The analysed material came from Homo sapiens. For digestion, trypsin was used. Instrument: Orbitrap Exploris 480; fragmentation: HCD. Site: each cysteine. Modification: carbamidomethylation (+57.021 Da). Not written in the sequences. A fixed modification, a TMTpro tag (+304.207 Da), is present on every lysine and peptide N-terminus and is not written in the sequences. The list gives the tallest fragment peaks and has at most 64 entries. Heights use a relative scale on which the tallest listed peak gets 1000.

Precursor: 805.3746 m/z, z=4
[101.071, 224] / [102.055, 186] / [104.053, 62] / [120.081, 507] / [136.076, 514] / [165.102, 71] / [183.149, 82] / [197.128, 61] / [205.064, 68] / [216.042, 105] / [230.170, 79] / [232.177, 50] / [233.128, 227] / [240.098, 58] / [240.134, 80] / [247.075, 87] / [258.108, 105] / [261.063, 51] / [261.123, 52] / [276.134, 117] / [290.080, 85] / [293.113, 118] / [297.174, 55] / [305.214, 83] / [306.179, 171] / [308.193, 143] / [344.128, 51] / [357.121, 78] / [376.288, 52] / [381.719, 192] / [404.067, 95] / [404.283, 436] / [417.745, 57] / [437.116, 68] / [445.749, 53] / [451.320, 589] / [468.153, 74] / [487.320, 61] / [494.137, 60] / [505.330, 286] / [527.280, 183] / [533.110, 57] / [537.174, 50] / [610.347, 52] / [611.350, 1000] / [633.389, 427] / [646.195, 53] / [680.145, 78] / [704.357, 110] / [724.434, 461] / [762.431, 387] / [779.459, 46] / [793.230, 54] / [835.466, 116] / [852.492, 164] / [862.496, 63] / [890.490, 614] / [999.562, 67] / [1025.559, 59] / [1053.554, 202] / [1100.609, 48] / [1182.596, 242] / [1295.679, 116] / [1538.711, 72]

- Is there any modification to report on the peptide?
  Yes; phosphorylation on Y9 and oxidation on M12.

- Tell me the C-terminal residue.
  Residue: lysine (K).

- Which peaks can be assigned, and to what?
  451.320 y(1), 611.350 y(2), 306.179 y(2)^2, 724.434 y(3), 852.492 y(4), 999.562 y(5), 1100.609 y(6), 404.283 b(1), 505.330 b(2), 633.389 b(3), 762.431 b(4), 890.490 b(5), 1053.554 b(6), 1182.596 b(7), 1295.679 b(8), 1538.711 b(9), 835.466 y(4)-NH3, 487.320 b(2)-H2O, 376.288 a(1), 862.496 a(5), 1025.559 a(6), 205.064 M[Oxidation]G internal, 240.098 QE-H2O internal, 258.108 QE internal, 276.134 FQ internal, 290.080 CE internal, 293.113 YE internal, 357.121 LY[Phospho] internal, 404.067 Y[Phospho]C internal, 437.116 CEM[Oxidation] internal, 494.137 CEM[Oxidation]G internal, 533.110 Y[Phospho]CE internal, 646.195 ELY[Phospho]C internal, 680.145 Y[Phospho]CEM[Oxidation] internal, 101.071 Imm-Q, 102.055 Imm-E, 104.053 Imm-M, 120.081 Imm-F, 136.076 Imm-Y, 216.042 Imm-Y(ph), 305.214 tag ion

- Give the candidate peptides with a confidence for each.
  1. VTQEQYELY[Phospho]CEM[Oxidation]GSTFQLCK	fairly high

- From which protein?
  E3 ubiquitin-protein ligase CBL (CBL, P22681), residues 363 to 382; the same sequence is also encoded elsewhere (other genes: 1).

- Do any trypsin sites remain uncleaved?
  None.

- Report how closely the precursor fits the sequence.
  Error in ppm: +0.8 (calculated m/z 805.3740).

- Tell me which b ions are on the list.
  b1, b2, b3, b4, b5, b6, b7, b8 and b9.